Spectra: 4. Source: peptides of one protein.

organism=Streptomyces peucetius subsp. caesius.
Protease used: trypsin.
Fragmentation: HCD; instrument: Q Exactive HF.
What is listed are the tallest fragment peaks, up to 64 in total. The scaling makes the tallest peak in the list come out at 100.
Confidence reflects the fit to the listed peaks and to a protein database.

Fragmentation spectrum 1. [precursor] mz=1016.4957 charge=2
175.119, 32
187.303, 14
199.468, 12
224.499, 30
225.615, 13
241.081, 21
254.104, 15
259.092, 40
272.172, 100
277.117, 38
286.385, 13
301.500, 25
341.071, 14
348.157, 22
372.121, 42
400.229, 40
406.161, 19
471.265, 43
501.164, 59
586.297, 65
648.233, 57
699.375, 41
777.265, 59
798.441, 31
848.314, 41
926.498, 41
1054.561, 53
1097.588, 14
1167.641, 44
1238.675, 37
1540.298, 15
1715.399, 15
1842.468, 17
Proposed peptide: C(cam)VEEFEALQQVLDAQPR, probability 0.99
Marked peaks: y1 at 175.119; y2 at 272.172; y3 at 400.229; y4 at 471.265; y5 at 586.297; y6 at 699.375; y7 at 798.441; y8 at 926.498; y9 at 1054.561; y10 at 1167.641; y11 at 1238.675; EE-H2O internal at 241.081; EE internal at 259.092; EF internal at 277.117; EEF internal at 406.161

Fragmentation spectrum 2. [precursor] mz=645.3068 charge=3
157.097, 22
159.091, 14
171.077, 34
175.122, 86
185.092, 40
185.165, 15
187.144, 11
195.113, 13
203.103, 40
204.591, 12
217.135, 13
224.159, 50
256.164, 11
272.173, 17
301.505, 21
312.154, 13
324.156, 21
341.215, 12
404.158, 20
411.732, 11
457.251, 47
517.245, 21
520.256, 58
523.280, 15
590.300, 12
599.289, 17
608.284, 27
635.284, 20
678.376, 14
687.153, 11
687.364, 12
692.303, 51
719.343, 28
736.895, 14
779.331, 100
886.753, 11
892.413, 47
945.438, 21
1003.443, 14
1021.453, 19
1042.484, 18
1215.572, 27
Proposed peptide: TTLDKC(cam)PPELSGDVMDR, probability 0.99
Marked peaks: y1 at 175.122; y4 at 520.256; y5 at 635.284; y6 at 692.303; y7 at 779.331; y8 at 892.413; y9 at 1021.453; y11 at 1215.572; y11++ at 608.284; b2 at 203.103; b6 at 719.343; b9 at 1042.484; y3-NH3 at 404.158; y9-H2O at 1003.443; y11-H2O++ at 599.289; b2-H2O at 185.092; PP internal at 195.113; PPE internal at 324.156; LDKC(cam) internal at 517.245

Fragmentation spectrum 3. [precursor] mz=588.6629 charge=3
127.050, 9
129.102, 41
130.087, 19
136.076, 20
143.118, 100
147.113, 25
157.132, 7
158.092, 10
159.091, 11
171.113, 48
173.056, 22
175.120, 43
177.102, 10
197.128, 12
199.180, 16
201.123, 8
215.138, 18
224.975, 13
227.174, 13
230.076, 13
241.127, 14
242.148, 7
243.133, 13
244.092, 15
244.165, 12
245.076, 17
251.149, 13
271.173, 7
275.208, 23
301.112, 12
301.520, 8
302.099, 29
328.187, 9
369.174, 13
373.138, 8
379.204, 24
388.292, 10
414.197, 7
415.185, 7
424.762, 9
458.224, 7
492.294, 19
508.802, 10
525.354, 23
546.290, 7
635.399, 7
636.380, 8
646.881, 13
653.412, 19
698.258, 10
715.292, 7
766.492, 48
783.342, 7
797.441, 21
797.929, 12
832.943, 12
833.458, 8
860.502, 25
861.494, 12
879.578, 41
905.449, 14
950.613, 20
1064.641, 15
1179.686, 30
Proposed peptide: VAGDELDNAIIQHIKK, probability 0.99
Marked peaks: y1 at 147.113; y2 at 275.208; y3 at 388.292; y4 at 525.354; y5 at 653.412; y6 at 766.492; y7 at 879.578; y8 at 950.613; y10 at 1179.686; y11++ at 646.881; y14++ at 797.441; y15++ at 832.943; b2 at 171.113; y1-H2O at 129.102; y1-NH3 at 130.087; y5-NH3 at 636.380; a2 at 143.118; GD internal at 173.056; II-CO internal at 199.180; EL-CO internal at 215.138; II internal at 227.174; DN internal at 230.076; IQ internal at 242.148; EL internal at 243.133; AGD internal at 244.092; DE internal at 245.076; HI internal at 251.149; DNA internal at 301.112; GDE internal at 302.099; AGDE internal at 373.138; LDNA internal at 414.197; GDEL internal at 415.185; IIQH internal at 492.294

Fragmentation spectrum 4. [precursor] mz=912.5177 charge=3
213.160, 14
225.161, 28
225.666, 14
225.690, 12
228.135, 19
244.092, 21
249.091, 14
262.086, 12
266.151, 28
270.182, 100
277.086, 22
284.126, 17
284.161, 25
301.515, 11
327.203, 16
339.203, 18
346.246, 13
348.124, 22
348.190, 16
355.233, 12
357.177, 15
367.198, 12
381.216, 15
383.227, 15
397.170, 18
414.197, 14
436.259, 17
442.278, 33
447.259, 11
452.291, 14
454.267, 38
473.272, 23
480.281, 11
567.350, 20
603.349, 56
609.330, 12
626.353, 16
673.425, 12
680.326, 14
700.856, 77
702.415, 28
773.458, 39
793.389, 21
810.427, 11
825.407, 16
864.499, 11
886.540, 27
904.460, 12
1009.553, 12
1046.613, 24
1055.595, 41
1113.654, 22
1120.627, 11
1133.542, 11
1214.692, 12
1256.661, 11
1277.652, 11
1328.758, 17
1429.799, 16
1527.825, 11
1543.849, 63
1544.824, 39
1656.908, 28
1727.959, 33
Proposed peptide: GIVLNEPSVVAINTNTGGILAVGAEAKK, probability 0.99
Marked peaks: y3 at 346.246; y6 at 603.349; y7 at 702.415; y8 at 773.458; y9 at 886.540; y12 at 1113.654; y13 at 1214.692; y14 at 1328.758; y15 at 1429.799; y16 at 1543.849; y17 at 1656.908; y18 at 1727.959; y18++ at 864.499; y22++ at 1055.595; b3 at 270.182; b6 at 626.353; b8 at 810.427; b5-NH3 at 480.281; b6-NH3 at 609.330; GGI internal at 228.135; PSV-H2O internal at 266.151; PSV internal at 284.161; VLN internal at 327.203; GILA internal at 355.233; LNE internal at 357.177; PSVV internal at 383.227; PSVVA internal at 454.267; PSVVAI internal at 567.350

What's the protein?
Cell shape-determining protein MreB (mreB, A0ABY6IHJ0).

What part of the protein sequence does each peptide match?
GIVLNEPSVVAINTNTGGILAVGAEAKK (25-52), VAGDELDNAIIQHIKK (179-194), TTLDKCPPELSGDVMDR (263-279), CVEEFEALQQVLDAQPR (322-338).

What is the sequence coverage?
In residues: 78 of 339, or 23%.